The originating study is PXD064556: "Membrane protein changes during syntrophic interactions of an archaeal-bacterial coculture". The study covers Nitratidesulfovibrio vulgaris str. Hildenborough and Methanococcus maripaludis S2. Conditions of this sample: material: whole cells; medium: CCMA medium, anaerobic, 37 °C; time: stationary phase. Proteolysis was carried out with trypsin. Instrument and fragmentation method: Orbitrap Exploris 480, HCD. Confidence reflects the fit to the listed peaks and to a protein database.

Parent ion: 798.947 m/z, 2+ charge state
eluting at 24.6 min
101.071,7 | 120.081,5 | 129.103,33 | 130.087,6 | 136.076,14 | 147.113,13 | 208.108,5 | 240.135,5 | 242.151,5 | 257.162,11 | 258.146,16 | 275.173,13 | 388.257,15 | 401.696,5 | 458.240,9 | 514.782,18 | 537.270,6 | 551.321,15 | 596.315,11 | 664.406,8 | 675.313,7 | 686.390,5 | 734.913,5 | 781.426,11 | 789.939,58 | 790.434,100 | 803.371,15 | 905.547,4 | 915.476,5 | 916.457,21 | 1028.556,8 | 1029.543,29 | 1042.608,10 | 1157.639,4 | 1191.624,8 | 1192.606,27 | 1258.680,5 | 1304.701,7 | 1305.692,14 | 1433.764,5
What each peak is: 790.434 [parent-NH3++] | 789.939 [parent-H2O++] | 129.103 [y1-H2O] | 1029.543 [b9-NH3] | 1192.606 [b10-NH3] | 916.457 [b8-NH3] | 514.782 [b9-H2O++] | 258.146 [y2-NH3] | 803.371 [b7-NH3] | 388.257 [y3] | 551.321 [y4] | 1305.692 [b11-NH3] | 136.076 [imm Y] | 147.113 [y1] | 275.173 [y2] | 596.315 [b10-H2O++] | 257.162 [y2-H2O] | 1042.608 [y8] | 458.240 [b8-H2O++] | 1191.624 [b10-H2O] | 1028.556 [b9-H2O] | 664.406 [y5] | 1304.701 [b11-H2O] | 101.071 [a1] | 675.313 [b6-NH3] | 130.087 [y1-NH3] | 537.270 [b5-H2O] | 208.108 [b2-H2O] | 242.151 [internal QI] | 915.476 [b8-H2O] | 686.390 [y11++] | 1258.680 [y10] | 401.696 [b7-H2O++] | 734.913 [y12++] | 1157.639 [y9] | 905.547 [y7]
Candidate sequences:
  QPLTDHQILYLQK [99%]
Mods: none
Cleavages seen: 11 of 12
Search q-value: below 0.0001
Species: Nitratidesulfovibrio vulgaris
Stretches of unproven order: Q7-I8